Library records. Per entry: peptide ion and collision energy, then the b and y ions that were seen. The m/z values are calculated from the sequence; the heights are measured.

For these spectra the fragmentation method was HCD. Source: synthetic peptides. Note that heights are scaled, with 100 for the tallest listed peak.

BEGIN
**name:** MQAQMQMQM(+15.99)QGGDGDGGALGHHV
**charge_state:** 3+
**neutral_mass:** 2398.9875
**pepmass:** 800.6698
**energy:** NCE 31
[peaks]
118.086 <1%> "y1"
255.145 <40%> "y2"
260.106 <100%> "b2"
281.658 <1%> "y5(2+)"
317.177 <2%> "y6(2+)"
331.143 <42%> "b3"
374.198 <1%> "y8(2+)"
392.204 <12%> "y3"
431.712 <2%> "y9(2+)"
449.226 <35%> "y4"
459.202 <21%> "b4"
546.247 <6%> "y12(2+)"
562.310 <19%> "y5"
574.758 <5%> "y13(2+)"
590.242 <17%> "b5"
633.347 <6%> "y6"
638.787 <3%> "y14(2+)"
690.368 <9%> "y7"
712.305 <6%> "y15(2+)"
718.301 <23%> "b6"
747.390 <36%> "y8"
776.334 <1%> "y16(2+)"
841.854 <4%> "y17(2+)"
849.342 <4%> "b7"
862.417 <7%> "y9"
919.438 <25%> "y10"
971.404 <2%> "y19(2+)"
1034.465 <6%> "y11"
1070.952 <6%> "y21(2+)"
1091.486 <9%> "y12"
1124.436 <1%> "b9"
1134.981 <1%> "y22(2+)"
1148.508 <24%> "y13"
1276.567 <4%> "y14"
1423.602 <4%> "y15"
1551.661 <1%> "y16"
END

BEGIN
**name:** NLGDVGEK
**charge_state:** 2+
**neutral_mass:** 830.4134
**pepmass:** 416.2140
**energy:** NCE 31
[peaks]
147.113 <23%> "y1"
216.626 <1%> "y4(2+)"
228.134 <14%> "b2"
276.155 <5%> "y2"
285.156 <1%> "b3"
333.177 <32%> "y3"
359.193 <3%> "y7(2+)"
432.245 <27%> "y4"
499.251 <17%> "b5"
547.272 <7%> "y5"
556.273 <1%> "b6"
604.294 <100%> "y6"
685.315 <1%> "b7"
717.378 <11%> "y7"
END

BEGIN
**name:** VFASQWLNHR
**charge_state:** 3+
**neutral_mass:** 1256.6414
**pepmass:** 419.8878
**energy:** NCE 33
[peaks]
175.119 <100%> "y1"
247.144 <12%> "b2"
312.178 <9%> "y2"
426.221 <34%> "y3"
427.225 <6%> "y6(2+)"
539.305 <36%> "y4"
725.384 <48%> "y5"
853.443 <7%> "y6"
940.475 <19%> "y7"
END

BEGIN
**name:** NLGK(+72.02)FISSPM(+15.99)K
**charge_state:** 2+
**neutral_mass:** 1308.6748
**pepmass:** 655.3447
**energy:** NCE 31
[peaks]
147.113 <100%> "y1"
228.134 <85%> "b2"
283.136 <9%> "y5(2+)"
285.156 <10%> "b3"
294.148 <12%> "y2"
339.678 <1%> "y6(2+)"
373.216 <9%> "b6(2+)"
391.201 <58%> "y3"
460.248 <15%> "b8(2+)"
478.233 <26%> "y4"
513.270 <11%> "y8(2+)"
541.781 <2%> "y9(2+)"
565.265 <45%> "y5"
632.340 <3%> "b5"
678.349 <34%> "y6"
745.424 <1%> "b6"
825.417 <51%> "y7"
1025.534 <6%> "y8"
1082.555 <44%> "y9"
END

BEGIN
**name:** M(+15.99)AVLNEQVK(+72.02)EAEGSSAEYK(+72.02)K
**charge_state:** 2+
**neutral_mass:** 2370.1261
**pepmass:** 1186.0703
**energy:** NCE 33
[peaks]
219.080 <52%> "b2"
318.148 <100%> "b3"
347.229 <34%> "y2"
431.232 <14%> "b4"
510.292 <34%> "y3"
639.335 <22%> "y4"
674.318 <13%> "b6"
710.372 <16%> "y5"
797.404 <18%> "y6"
884.436 <16%> "y7"
941.457 <51%> "y8"
1070.500 <20%> "y9"
1141.537 <33%> "y10"
1270.580 <34%> "y11"
1470.696 <46%> "y12"
1569.764 <9%> "y13"
END